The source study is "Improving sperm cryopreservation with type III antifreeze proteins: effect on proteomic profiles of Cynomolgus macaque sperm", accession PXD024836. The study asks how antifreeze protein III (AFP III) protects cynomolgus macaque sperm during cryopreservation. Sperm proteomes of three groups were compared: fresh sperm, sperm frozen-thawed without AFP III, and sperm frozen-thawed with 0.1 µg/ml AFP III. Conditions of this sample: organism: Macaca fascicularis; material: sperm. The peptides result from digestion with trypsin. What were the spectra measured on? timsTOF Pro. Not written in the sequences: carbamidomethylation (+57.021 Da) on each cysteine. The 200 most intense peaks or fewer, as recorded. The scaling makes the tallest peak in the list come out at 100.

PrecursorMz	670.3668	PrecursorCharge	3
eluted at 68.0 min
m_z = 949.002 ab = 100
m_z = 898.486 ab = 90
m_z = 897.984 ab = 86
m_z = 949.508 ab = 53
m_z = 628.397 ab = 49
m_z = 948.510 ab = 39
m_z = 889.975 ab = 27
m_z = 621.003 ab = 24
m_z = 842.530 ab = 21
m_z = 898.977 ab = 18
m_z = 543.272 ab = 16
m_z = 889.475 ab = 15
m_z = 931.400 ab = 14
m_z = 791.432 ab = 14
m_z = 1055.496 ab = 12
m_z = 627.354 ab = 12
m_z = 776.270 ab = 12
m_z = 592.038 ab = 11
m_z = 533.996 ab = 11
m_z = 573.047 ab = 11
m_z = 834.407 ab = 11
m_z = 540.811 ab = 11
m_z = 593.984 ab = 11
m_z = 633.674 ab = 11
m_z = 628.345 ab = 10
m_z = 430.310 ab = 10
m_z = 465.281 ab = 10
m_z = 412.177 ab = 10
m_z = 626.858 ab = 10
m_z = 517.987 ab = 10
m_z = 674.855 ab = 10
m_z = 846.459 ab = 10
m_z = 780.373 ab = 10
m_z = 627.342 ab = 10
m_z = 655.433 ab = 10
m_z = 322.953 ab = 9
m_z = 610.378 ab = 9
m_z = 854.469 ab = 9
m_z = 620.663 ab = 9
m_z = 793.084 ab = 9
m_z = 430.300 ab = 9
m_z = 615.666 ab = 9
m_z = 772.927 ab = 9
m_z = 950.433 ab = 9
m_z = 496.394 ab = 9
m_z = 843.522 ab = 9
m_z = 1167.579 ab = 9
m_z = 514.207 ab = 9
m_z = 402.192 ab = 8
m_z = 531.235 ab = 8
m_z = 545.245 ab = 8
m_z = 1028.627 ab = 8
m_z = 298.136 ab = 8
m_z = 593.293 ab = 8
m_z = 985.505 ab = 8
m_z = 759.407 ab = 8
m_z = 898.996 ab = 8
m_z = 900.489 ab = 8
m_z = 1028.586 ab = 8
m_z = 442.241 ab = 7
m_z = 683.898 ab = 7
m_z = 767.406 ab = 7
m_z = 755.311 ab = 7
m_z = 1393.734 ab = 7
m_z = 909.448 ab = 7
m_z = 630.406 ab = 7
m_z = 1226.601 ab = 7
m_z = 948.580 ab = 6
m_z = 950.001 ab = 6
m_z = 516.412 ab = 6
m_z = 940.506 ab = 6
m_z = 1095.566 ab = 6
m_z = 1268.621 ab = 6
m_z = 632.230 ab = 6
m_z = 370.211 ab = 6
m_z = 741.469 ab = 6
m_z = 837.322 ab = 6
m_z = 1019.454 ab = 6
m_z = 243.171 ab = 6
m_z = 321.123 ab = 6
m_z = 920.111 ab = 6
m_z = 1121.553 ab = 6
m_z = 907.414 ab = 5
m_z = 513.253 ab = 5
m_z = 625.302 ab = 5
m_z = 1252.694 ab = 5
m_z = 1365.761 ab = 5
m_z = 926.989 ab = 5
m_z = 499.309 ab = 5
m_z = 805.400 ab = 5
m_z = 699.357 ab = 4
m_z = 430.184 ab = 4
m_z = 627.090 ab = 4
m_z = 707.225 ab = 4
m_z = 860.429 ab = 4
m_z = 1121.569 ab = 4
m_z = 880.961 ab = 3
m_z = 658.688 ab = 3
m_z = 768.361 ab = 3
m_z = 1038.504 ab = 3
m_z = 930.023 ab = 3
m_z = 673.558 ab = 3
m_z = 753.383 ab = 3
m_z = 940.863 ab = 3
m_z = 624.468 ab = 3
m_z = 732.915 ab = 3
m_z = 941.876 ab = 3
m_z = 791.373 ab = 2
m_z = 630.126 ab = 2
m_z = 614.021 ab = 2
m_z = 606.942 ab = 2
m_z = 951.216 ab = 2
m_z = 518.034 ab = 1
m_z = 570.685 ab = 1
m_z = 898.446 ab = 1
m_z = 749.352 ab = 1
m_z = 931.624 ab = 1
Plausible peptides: {"ITSQDVLHSWTIPTLGLK": "99%"}
Molecular formula: C92H149N23O27 | Theoretical neutral mass: 2008.0993 Da | Error: -10.3 ppm | Backbone bonds with an ion: 10 of 17 | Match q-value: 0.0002 | Cleavage: one end was not made by the enzyme
Fragment ions: y(2)-17 243.171, y(4) 430.300, b(5) 545.245, y(11)^2 626.858, y(6) 628.397, y(8) 842.530, y(15)^2 854.469, y(16)-17^2 889.475, y(16)-17^2+i 889.975, y(16)^2 897.984, y(16)^2+i 898.486, y(17)^2 948.510, b(10) 1167.579, y(11) 1252.694, b(11) 1268.621, y(12) 1365.761